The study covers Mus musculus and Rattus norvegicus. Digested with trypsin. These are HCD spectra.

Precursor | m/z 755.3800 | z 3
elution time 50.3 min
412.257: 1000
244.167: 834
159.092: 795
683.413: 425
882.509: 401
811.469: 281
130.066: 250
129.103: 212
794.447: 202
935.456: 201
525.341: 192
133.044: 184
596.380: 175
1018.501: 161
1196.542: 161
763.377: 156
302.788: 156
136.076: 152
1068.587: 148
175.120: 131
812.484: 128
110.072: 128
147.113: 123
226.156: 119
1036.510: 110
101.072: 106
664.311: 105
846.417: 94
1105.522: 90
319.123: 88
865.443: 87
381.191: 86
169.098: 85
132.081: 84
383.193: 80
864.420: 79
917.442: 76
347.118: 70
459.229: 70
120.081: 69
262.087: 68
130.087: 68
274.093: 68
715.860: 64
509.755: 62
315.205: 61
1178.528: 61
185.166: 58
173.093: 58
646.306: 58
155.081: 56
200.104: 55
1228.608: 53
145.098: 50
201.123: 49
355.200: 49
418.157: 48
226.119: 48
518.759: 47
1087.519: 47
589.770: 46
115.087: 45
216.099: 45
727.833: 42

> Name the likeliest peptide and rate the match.
#1 GVSHPGEVTATC(+57.02)WAQSALPAPK [0.99]

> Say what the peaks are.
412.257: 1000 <y4+>
244.167: 834 <y2+>
159.092: 795 <imm W>
683.413: 425 <y7+>
882.509: 401 <y9+>
811.469: 281 <y8+>
130.066: 250 <?>
129.103: 212 <a2+>
794.447: 202 <y8-NH3+>
935.456: 201 <b10+>
525.341: 192 <y5+>
133.044: 184 <imm C(cam)>
596.380: 175 <y6+>
1018.501: 161 <b11-H2O+>
1196.542: 161 <b12+>
763.377: 156 <b8+>
302.788: 156 <?>
136.076: 152 <?>
1068.587: 148 <y10+>
175.120: 131 <?>
812.484: 128 <?>
110.072: 128 <imm H>
147.113: 123 <y1+>
226.156: 119 <y2-H2O+>
1036.510: 110 <b11+>
101.072: 106 <imm Q>
664.311: 105 <b7+>
846.417: 94 <b9-H2O+>
1105.522: 90 <?>
319.123: 88 <internal C(+57.02)W-CO>
865.443: 87 <y16++>
381.191: 86 <b4+>
169.098: 85 <internal PA>
132.081: 84 <?>
383.193: 80 <internal PGEV>
864.420: 79 <b9+>
917.442: 76 <b10-H2O+>
347.118: 70 <internal C(+57.02)W>
459.229: 70 <b10-H2O++>
120.081: 69 <?>
262.087: 68 <internal TC(+57.02)>
130.087: 68 <y1-NH3+>
274.093: 68 <?>
715.860: 64 <?>
509.755: 62 <b11-H2O++>
315.205: 61 <y3+>
1178.528: 61 <b12-H2O+>
185.166: 58 <?>
173.093: 58 <internal TA>
646.306: 58 <?>
155.081: 56 <internal PG>
200.104: 55 <internal AQ>
1228.608: 53 <y11+>
145.098: 50 <internal TA-CO>
201.123: 49 <internal VT>
355.200: 49 <?>
418.157: 48 <internal C(+57.02)WA>
226.119: 48 <b3-H2O+>
518.759: 47 <b11++>
1087.519: 47 <?>
589.770: 46 <b12-H2O++>
115.087: 45 <?>
216.099: 45 <internal QS>
727.833: 42 <?>